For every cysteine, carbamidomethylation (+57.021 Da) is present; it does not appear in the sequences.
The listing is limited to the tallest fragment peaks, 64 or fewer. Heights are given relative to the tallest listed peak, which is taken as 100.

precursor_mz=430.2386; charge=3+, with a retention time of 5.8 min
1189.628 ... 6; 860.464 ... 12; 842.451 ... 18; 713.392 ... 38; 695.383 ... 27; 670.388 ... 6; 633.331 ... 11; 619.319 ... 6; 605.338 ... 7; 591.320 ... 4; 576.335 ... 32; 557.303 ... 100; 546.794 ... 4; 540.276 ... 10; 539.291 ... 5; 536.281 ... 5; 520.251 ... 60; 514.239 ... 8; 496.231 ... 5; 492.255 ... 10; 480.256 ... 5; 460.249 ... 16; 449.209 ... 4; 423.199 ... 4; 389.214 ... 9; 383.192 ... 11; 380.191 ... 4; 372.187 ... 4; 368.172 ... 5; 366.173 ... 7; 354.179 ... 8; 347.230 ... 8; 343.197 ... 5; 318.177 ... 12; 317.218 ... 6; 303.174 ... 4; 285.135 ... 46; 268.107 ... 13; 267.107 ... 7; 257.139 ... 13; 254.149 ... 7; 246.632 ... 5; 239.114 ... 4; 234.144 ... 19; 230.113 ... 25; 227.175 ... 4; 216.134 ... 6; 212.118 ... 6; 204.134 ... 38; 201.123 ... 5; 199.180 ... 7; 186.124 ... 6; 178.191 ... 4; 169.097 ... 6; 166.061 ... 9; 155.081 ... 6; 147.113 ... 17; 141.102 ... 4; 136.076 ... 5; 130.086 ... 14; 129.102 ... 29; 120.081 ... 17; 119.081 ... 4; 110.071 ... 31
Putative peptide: VPGVEHLPAANGK
Est. probability: 99%
Modified residues: none
Precursor mass error: +0.3 ppm
Share of listed intensity explained: 50%
Backbone bonds with an ion: 10 of 12
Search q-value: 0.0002
Residues whose order the peaks leave open: V4-H6
Marked peaks:
110.071	imm. H
129.102	y1-H2O
130.086	y1-NH3
147.113	y1
186.124	y2-H2O
204.134	y2
254.149	b3
318.177	y3
354.179	internal PAAN
372.187	y4-NH3
380.191	internal EHL
383.192	internal PGVE
389.214	y4
423.199	internal GVEH
460.249	y5
520.251	internal PGVEH
540.276	y6-NH3
546.794	y11++
557.303	y6
591.320	a6
619.319	b6
633.331	internal PGVEHL
670.388	y7
1189.628	y12

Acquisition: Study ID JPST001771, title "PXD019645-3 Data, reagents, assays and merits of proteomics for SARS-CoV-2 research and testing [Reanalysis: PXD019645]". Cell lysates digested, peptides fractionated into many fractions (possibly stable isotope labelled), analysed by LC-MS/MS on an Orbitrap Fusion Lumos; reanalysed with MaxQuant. Sample conditions: material: cells. Digestion enzyme: trypsin. Analysis was carried out on Orbitrap Fusion Lumos.